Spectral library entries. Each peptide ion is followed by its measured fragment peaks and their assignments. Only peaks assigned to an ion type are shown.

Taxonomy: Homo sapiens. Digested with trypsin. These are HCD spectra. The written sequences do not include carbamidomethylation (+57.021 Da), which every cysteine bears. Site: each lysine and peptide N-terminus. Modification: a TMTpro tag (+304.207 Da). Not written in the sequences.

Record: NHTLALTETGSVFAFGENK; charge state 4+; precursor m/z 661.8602
110.071;201 [imm H],120.081;1000 [imm F],159.077;25 [internal-TG],
187.071;41 [internal-GE],191.118;54 [internal-FA-CO],205.096;38 [internal-FG],
219.113;35 [internal-FA],276.134;17 [internal-AFG],278.663;20 [b2++],
305.215;90 [intact tag],320.180;43 [b3-H2O++],329.186;89 [b3++],
334.140;20 [internal-FGE],376.725;28 [b4-H2O++],385.728;81 [b4++],
419.260;25 [b1],421.247;304 [b5++],451.321;470 [y1],
477.788;120 [b6++],519.307;174 [b7-H2O++],528.313;65 [b7++],
556.317;40 [b2],565.363;177 [y2],583.828;118 [b8-H2O++],
592.834;120 [b8++],634.349;87 [b9-H2O++],643.357;77 [b9++],
657.360;34 [b3],671.868;58 [b10++],694.406;58 [y3],
706.378;315 [b11-H2O++],715.382;78 [b11++],734.402;31 [y4-NH3],
751.427;194 [y4],755.911;52 [b12-H2O++],756.413;64 [b12-NH3++],
770.448;66 [b4],841.488;81 [b5],898.496;67 [y5],
954.571;84 [b6],1037.612;18 [b7-H2O]
Confidence: 99%

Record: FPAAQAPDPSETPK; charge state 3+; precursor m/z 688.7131
120.081;55 [imm F],141.102;45 [internal-PA-CO],157.097;90 [internal-PS-CO],
167.081;75 [internal-PS-H2O],169.097;50 [internal-PA],172.108;21 [internal-AQ-CO],
185.092;205 [internal-PS],199.072;18 [internal-SE-H2O],200.103;90 [internal-AQ],
213.087;294 [internal-PD],217.082;33 [internal-SE],231.097;23 [internal-ET],
240.134;26 [internal-PAA],271.139;20 [internal-AAQ],274.690;103 [y2++],
282.108;31 [internal-DPS-H2O],284.124;55 [internal-APD],296.123;109 [internal-PSE-H2O],
300.119;34 [internal-DPS],305.215;176 [intact tag],314.134;110 [internal-PSE],
318.128;35 [internal-SET],368.193;51 [internal-PAAQ],397.170;77 [internal-PDPS],
415.181;88 [internal-PSET],424.249;19 [y5-H2O++],424.288;125 [a1],
439.229;20 [internal-PAAQA],451.320;298 [y1],452.283;692 [b1],
472.772;84 [y6-H2O++],481.777;81 [y6++],526.212;34 [internal-PDPSE],
548.372;1000 [y2],587.815;18 [y8++],592.378;62 [a3],
620.372;557 [b3],627.261;23 [internal-PDPSET],631.408;29 [y3-H2O],
649.419;197 [y3],663.416;45 [a4],691.411;349 [b4],
760.450;49 [y4-H2O],778.462;75 [y4],791.474;52 [a5],
819.467;351 [b5],847.486;29 [y5-H2O],862.516;37 [a6],
865.495;103 [y5],890.504;229 [b6],944.530;27 [y6-H2O],
962.545;153 [y6],1102.584;55 [b8],1174.628;38 [y8]
Confidence: 99%

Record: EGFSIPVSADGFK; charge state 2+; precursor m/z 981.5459
120.081;48 [imm F],169.133;60 [internal-PV-CO],197.128;28 [internal-PV],
266.149;52 [internal-PVS-H2O],284.160;57 [internal-PVS],292.128;24 [internal-GFS],
305.215;196 [intact tag],406.264;65 [a1],434.258;291 [b1],
451.321;353 [y1],470.224;49 [internal-PVSAD],491.279;147 [b2],
598.387;94 [y2],610.353;176 [a3],638.347;345 [b3],
655.410;559 [y3],697.385;150 [a4],707.368;273 [b4-H2O],
725.379;1000 [b4],770.437;153 [y4],810.466;381 [a5],
820.452;285 [b5-H2O],838.463;559 [b5],841.473;123 [y5],
910.491;30 [y6-H2O],928.506;265 [y6],935.518;37 [b6],
1006.589;25 [a7],1027.568;47 [y7],1034.584;99 [b7],
1106.620;62 [y8-H2O],1121.619;31 [b8],1124.626;746 [y8],
1237.711;41 [y9],1307.682;79 [b10],1324.737;37 [y10],
1511.769;27 [b12]
Confidence: 99%